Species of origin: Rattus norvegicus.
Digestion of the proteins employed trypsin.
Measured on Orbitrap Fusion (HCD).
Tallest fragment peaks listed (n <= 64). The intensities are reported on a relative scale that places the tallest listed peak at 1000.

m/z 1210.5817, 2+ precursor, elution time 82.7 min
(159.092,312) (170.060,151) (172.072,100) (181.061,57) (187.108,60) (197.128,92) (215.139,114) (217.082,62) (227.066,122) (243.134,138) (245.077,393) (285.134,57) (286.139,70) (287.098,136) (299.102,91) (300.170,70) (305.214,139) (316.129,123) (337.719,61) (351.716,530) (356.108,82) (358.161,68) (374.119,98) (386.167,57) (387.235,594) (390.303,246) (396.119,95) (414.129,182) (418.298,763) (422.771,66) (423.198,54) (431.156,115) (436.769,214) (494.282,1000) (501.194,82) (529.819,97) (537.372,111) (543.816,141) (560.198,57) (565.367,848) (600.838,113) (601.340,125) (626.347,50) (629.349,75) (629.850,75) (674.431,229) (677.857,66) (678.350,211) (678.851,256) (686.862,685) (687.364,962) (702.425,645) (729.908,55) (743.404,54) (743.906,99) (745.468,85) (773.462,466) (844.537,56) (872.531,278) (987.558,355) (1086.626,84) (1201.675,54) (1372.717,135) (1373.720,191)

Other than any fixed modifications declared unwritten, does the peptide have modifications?
Affirmative: a TMTpro tag on the N-terminus.

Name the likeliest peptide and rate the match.
[TMTpro]-LFHAVDVNGDIWEDEIED
Chance of being right: 0.99
Lower-ranked matches: -

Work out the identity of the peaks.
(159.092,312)[immonium W] (170.060,151)[?] (172.072,100)[int. NG] (181.061,57)[?] (187.108,60)[?] (197.128,92)[?] (215.139,114)[int. EI-28] (217.082,62)[?] (227.066,122)[?] (243.134,138)[int. EI] (245.077,393)[y2-18] (285.134,57)[int. FH] (286.139,70)[int. AVD] (287.098,136)[int. NGD] (299.102,91)[?] (300.170,70)[int. IW] (305.214,139)[tag ion] (316.129,123)[int. WE] (337.719,61)[?] (351.716,530)[?] (356.108,82)[int. EDE-18] (358.161,68)[y3-18] (374.119,98)[int. EDE] (386.167,57)[int. DVNG] (387.235,594)[?] (390.303,246)[a1] (396.119,95)[?] (414.129,182)[?] (418.298,763)[b1] (422.771,66)[?] (423.198,54)[int. HAVD] (431.156,115)[int. WED] (436.769,214)[?] (494.282,1000)[?] (501.194,82)[?] (529.819,97)[?] (537.372,111)[a2] (543.816,141)[?] (560.198,57)[int. WEDE] (565.367,848)[b2] (600.838,113)[?] (601.340,125)[?] (626.347,50)[?] (629.349,75)[b9(2+)] (629.850,75)[b9(2+) 13C] (674.431,229)[a3] (677.857,66)[b10-18(2+)] (678.350,211)[b10-17(2+)] (678.851,256)[b10-17(2+) 13C] (686.862,685)[b10(2+)] (687.364,962)[b10(2+) 13C] (702.425,645)[b3] (729.908,55)[?] (743.404,54)[b11(2+)] (743.906,99)[?] (745.468,85)[a4] (773.462,466)[b4] (844.537,56)[a5] (872.531,278)[b5] (987.558,355)[b6] (1086.626,84)[b7] (1201.675,54)[?] (1372.717,135)[b10] (1373.720,191)[b10 13C]

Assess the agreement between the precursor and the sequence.
The calculated m/z equals 1210.5825; accordingly, the error equals -0.7 ppm.